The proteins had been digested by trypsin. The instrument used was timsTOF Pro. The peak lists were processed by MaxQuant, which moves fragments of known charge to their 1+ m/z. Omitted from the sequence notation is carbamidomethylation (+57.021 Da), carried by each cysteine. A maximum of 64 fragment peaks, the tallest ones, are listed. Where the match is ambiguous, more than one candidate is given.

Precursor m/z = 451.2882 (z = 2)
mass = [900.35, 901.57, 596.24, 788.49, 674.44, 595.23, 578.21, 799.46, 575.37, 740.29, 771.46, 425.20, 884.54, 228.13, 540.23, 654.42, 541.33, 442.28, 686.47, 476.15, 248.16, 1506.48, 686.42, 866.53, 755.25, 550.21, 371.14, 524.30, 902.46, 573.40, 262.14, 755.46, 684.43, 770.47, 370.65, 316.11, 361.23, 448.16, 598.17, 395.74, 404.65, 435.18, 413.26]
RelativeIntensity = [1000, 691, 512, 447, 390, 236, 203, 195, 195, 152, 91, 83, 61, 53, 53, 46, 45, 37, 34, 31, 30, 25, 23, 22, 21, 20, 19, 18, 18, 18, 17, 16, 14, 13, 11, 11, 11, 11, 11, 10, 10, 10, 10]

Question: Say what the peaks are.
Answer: y2 (248.16), y4 (575.37), y5 (674.44), y6 (788.49), b2 (228.13), b4 (541.33), b5 (654.42), b6 (755.46), y6-H2O (770.47), y6-NH3 (771.46), b4-NH3 (524.30), precursor-H2O^2 (442.28), precursor (901.57)

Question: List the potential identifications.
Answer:
* LNVK[+86.0368]LTK, 0.90

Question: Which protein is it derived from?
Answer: Adenosylhomocysteinase (Ahcy, P50247), residues 402 to 408 (other genes whose proteins hold it: 3).

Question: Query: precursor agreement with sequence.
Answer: -2.8 ppm, based on a calculated m/z of 451.2895.

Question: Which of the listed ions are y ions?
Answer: y2, y4, y5 and y6.

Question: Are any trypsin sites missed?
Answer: Missed cleavages: none.